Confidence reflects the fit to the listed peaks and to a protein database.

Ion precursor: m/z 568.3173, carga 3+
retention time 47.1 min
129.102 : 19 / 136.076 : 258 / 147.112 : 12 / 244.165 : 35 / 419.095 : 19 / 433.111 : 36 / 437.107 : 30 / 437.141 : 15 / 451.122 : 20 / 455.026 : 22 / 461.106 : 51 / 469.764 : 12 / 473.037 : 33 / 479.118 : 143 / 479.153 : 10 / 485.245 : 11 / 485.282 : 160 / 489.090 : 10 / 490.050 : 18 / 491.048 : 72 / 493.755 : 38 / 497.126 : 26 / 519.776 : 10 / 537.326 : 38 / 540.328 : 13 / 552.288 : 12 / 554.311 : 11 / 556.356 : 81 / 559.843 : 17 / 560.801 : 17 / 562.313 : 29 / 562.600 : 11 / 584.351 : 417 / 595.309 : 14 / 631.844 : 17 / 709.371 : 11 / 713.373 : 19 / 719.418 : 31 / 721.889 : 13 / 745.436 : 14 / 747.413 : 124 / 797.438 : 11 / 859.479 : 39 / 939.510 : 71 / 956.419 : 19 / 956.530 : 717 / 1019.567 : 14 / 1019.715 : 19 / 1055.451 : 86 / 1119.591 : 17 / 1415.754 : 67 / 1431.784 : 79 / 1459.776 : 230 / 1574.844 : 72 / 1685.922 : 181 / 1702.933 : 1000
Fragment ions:
1702.933,p
956.530,y8
584.351,b5
136.076,Y immonium
1459.776,b12
485.282,b4
747.413,b6
556.356,a5
1431.784,a12
939.510,y8-NH3
859.479,y7
244.165,y2
719.418,a6
562.313,p-H2O 3+
129.102,y1-H2O
713.373,int. PNFRPT
1119.591,y9
745.436,y6
469.764,y8-H2O 2+
147.112,y1
Proposed peptides: {"RTINVYPNFRPTPK": "very high, 99%"}
Modified residues: none
Molecular formula: C78H123N23O20
Monoisotopic mass: 1701.9315 Da
Precursor error: -0.8 ppm
Share of listed intensity explained: 74%
Precursor neutral mass: 1701.930 Da
Residues whose order the peaks leave open: R1-N4, F9-T12

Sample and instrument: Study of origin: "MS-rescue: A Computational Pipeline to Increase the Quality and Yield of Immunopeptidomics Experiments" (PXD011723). The sample comes from Homo sapiens. Conditions of this sample: strain: Jurkat; material: cells; health: T-cell acute lymphoblastic leukemia; treatment: lysis with sodium deoxycholate; dose: 0.25% (w/v); extract: HLA class I immunoprecipitation (W6/32); fraction: pooled even fractions. Take into account that no protease digestion was applied to these peptides. Spectrometer: Orbitrap Fusion Lumos.